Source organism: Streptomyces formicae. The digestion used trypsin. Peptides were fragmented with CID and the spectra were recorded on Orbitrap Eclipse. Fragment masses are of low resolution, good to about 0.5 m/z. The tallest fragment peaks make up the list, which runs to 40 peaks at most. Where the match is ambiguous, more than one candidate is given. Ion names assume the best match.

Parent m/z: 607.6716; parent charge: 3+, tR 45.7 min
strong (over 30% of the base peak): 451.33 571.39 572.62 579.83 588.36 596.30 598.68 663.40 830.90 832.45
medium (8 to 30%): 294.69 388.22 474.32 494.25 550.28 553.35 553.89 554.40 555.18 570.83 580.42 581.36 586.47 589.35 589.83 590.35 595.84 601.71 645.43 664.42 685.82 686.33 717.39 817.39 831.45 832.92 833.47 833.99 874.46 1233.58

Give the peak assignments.
294.69: y2 2+, 451.33: y1, 474.32: y5 2+, 550.28: b3, 570.83: y7-H2O 2+, 579.83: y7 2+, 588.36: y2, 589.35: y2 isotope, 601.71: parent-H2O 3+, 645.43: b4-H2O, 663.40: b4, 664.42: b4 isotope, 685.82: b10 2+, 717.39: y3, 874.46: b6, 1233.58: b9

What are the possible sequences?
(+304.21)-SASIPNTEEHK(+304.21) - high